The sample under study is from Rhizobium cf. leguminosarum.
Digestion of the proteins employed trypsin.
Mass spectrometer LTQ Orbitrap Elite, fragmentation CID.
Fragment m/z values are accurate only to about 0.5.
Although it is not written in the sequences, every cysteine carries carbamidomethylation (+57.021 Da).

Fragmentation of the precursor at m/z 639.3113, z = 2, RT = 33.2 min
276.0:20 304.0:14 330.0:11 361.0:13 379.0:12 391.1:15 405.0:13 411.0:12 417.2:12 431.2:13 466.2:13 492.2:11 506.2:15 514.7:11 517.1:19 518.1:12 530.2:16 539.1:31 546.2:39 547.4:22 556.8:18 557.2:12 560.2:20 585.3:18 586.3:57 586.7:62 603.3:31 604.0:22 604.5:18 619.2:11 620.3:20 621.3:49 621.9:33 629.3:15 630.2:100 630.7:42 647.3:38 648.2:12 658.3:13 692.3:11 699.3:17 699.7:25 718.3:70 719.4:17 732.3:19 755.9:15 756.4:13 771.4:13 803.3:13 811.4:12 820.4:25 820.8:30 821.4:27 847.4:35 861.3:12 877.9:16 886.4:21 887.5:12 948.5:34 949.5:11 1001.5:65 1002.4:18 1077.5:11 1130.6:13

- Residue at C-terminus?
  Arginine, R.

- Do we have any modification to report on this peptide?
  No, nothing to report.

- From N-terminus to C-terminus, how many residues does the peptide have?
  11 residues long.

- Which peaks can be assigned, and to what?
  304.0 (y2), 417.2 (y3), 546.2 (y4), 647.3 (y5), 718.3 (y6), 847.4 (y7), 948.5 (y8), 1077.5 (y9), 539.1 (y9 2+), 330.0 (b3), 431.2 (b4), 560.2 (b5), 732.3 (b7), 861.3 (b8), 629.3 (y5-H2O), 630.2 (precursor-H2O 2+), 648.2 (y5 13C), 719.4 (y6 13C), 949.5 (y8 13C)

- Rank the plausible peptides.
  LSETEATELER (very high)